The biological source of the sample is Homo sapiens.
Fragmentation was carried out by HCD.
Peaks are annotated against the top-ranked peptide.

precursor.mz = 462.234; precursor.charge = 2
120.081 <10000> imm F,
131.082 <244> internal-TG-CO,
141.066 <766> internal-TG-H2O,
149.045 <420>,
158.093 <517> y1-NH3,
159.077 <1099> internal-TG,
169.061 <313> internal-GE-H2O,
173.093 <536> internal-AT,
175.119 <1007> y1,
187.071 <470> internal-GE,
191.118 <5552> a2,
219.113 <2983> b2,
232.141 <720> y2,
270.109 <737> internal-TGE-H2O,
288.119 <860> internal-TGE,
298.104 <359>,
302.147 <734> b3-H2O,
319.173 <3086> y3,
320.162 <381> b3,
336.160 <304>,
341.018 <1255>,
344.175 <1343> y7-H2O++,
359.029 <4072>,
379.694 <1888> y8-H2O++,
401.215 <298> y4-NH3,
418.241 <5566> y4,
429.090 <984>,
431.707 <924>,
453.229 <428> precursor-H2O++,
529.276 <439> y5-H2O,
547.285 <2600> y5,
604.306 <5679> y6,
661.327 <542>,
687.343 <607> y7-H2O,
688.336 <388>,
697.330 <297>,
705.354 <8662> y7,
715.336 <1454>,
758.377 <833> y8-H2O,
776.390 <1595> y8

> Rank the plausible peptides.
FATGEVSGR (0.99)

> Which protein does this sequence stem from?
Phenylethanolamine N-methyltransferase (PNMT, P11086), residues 65 to 73.

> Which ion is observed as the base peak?
Assignment for m/z 120.081: imm F, i.e. the immonium ion of phenylalanine.